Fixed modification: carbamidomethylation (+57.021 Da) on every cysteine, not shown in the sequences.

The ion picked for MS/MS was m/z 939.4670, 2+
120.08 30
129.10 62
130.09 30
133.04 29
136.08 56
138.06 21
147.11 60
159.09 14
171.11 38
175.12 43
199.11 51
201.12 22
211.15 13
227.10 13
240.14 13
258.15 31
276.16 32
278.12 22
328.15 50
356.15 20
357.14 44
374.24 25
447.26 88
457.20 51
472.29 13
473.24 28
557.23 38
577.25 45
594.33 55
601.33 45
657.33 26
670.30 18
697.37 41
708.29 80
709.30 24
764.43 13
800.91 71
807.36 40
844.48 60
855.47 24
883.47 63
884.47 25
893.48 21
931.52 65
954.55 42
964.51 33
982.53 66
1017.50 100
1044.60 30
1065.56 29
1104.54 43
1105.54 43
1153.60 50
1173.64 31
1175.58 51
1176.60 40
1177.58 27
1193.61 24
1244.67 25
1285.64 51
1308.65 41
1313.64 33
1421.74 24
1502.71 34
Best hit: TPEELDQTAEAVGYGAVK (0.99)
Theoretical neutral mass: 1876.9054 Da; Mass error: +7.5 ppm; Explained intensity: 30%; Backbone bonds with an ion: 12 of 17; Measured neutral mass: 1876.919 Da; Termini: one end was not made by the enzyme; Residues the ladder does not order: T1-P2, A11-V12, G13-Y14, G15-V17
Ion assignments:
- 129.10: y1-H2O+
- 130.09: y1-NH3+
- 136.08: Y immonium
- 147.11: y1+
- 171.11: a2+
- 199.11: b2+
- 278.12: int(GYG)
- 328.15: b3+
- 356.15: int(PEE)
- 374.24: y4+
- 457.20: b4+
- 594.33: y6+
- 764.43: y8+
- 893.48: y9+
- 964.51: y10+
- 1065.56: y11+
- 1176.60: y12-NH3+
- 1193.61: y12+
- 1308.65: y13+
- 1421.74: y14+

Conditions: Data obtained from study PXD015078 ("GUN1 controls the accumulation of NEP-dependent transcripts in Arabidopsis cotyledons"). The sample analysed here came from Arabidopsis thaliana. Recorded for this sample: strain: Col-0; genotype: wild type; material: seedlings (cotyledons); treatment: lincomycin; time: 6 days after sowing; extract: soluble protein fraction. Peptides were generated by digestion with trypsin. Note that the instrument was Q Exactive.